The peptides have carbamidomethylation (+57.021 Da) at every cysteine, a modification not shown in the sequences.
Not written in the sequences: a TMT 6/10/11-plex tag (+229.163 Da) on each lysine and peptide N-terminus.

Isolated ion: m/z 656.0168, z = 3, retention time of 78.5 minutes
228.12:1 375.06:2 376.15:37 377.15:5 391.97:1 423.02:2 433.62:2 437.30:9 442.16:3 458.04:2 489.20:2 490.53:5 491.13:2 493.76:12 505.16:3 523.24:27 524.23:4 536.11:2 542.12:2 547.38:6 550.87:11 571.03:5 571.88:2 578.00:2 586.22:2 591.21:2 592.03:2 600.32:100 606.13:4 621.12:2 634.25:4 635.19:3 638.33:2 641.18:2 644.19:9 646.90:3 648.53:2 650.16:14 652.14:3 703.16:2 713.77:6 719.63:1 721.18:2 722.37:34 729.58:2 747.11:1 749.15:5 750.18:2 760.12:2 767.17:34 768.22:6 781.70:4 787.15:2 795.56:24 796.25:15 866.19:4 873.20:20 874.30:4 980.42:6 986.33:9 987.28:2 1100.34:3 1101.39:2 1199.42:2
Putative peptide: DCPTGILNVDEFK, high
Mods: only the fixed ones | Cleavages seen: 8 of 12 | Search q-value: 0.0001 | Protein match: Neuron-specific calcium-binding protein hippocalcin (Hpca, P84075) | Observed mass: 1965.029 Da
Peak assignments: [(376.15, "y1"), (377.15, "y1 M+1"), (433.62, "y5++"), (437.30, "b6++"), (490.53, "y6++"), (493.76, "b7++"), (523.24, "y2"), (524.23, "y2 M+1"), (547.38, "y7++"), (550.87, "b8++"), (600.32, "b9++"), (634.25, "y3-H2O"), (650.16, "precursor-H2O+++"), (652.14, "y3"), (722.37, "b11++"), (749.15, "y4-H2O"), (750.18, "y4-H2O M+1"), (760.12, "b5"), (767.17, "y4"), (768.22, "y4 M+1"), (795.56, "b12++"), (866.19, "y5"), (873.20, "b6"), (874.30, "b6 M+1"), (980.42, "y6"), (986.33, "b7"), (987.28, "b7 M+1"), (1100.34, "b8"), (1101.39, "b8 M+1"), (1199.42, "b9")]

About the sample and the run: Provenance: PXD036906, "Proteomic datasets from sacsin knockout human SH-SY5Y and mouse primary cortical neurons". Sampled organism(s): Mus musculus. Protease: trypsin. Peptides were fragmented with CID. The fragment scans are low resolution (about ±0.5 m/z).